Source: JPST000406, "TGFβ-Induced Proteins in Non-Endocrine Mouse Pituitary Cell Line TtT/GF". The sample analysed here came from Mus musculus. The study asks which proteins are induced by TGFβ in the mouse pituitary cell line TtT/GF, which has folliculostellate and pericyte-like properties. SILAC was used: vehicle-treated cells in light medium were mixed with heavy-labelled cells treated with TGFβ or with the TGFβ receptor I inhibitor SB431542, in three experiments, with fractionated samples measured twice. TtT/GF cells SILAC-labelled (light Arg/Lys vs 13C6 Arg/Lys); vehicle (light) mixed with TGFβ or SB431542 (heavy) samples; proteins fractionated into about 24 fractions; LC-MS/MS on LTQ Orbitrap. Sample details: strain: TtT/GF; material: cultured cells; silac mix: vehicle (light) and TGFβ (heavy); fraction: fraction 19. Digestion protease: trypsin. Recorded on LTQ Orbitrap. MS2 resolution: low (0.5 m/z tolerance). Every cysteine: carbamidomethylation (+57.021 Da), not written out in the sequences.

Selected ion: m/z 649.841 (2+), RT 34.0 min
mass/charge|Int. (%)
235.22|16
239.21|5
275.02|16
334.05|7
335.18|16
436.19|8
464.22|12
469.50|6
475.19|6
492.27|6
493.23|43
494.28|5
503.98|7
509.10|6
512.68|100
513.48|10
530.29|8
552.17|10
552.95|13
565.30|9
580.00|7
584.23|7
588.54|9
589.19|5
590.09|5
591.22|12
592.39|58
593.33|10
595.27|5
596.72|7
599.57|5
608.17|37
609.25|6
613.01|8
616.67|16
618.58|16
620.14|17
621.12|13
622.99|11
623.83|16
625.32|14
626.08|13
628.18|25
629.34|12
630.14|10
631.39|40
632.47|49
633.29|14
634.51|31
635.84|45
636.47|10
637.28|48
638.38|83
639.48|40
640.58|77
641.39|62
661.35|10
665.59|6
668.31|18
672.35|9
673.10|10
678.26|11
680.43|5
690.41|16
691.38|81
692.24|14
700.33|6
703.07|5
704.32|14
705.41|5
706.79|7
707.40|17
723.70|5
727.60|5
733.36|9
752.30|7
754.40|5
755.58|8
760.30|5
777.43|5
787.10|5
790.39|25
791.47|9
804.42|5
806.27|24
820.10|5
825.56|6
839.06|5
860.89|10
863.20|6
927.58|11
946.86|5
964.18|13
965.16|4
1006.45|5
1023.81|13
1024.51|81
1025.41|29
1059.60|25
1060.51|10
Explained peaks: y3 +PGR[+6.0201] at 335.18, y4 +T at 436.19, y5 +G at 493.23, y6 +V at 592.39, y7 +V at 691.38, y8 +V at 790.39, y9 +H at 927.58, y9++ at 464.22, y10 +P at 1024.51, y10++ at 512.68, b2 +NC at 275.02, b4 +PH at 509.10, b5 +V at 608.17, b6 +V at 707.40, b7 +V at 806.27, y5-H2O at 475.19, y10-H2O at 1006.45, b5-NH3 at 591.22, prec-H2O++ at 640.58, y5 M+1 at 494.28, y6 M+1 at 593.33, b5 M+1 at 609.25, y7 M+1 at 692.24, y8 M+1 at 791.47, y10 M+1 at 1025.41
Candidate: NCPHVVVGTPGR[+6.0201]
Certainty: 99%
Could also be: -
Formula: C48[13C]6H89N19O16S
Theoretical neutral mass: 1297.6657 Da
Backbone bonds with an ion: 8 of 11
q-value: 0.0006
From protein: ATP-dependent RNA helicase DDX39A (Ddx39a, Q8VDW0)
Species: Mus musculus
Observed mass: 1297.667 Da
Order taken from the database: N1-C2, P10-R12